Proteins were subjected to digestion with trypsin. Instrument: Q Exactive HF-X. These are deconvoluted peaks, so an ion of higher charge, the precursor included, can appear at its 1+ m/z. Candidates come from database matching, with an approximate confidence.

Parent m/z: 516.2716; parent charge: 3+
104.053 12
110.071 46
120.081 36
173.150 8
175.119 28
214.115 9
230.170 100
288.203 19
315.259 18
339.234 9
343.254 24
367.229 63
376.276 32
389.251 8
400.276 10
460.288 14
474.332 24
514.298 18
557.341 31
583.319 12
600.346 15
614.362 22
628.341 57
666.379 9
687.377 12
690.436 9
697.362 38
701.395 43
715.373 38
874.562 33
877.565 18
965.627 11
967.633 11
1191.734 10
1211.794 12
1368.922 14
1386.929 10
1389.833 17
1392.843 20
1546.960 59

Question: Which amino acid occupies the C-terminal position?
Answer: R (arginine).

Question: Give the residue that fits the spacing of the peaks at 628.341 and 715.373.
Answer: The observed gap, 87.032, agrees with the residue mass of serine (S), 87.032.

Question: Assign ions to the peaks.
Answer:
* 175.119 = y1 +R
* 288.203 = y2 +L
* 389.251 = y3 +T
* 460.288 = y4 +A
* 557.341 = y5 +P
* 614.362 = y6 +G
* 701.395 = y7 +S
* 367.229 = b1 +(tmt)-H
* 514.298 = b2 +F
* 628.341 = b3 +N
* 715.373 = b4 +S
* 697.362 = b4-18
* 339.234 = a1
* 600.346 = a3
* 687.377 = a4
* 104.053 = immonium M
* 110.071 = immonium H
* 120.081 = immonium F
* 230.170 = cleaved tag

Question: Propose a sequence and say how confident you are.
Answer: (tmt)-HFNSMSGPATLR (prob. 0.99)

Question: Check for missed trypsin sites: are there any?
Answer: No.

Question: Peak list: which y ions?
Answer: y1, y2, y3, y4, y5, y6 and y7.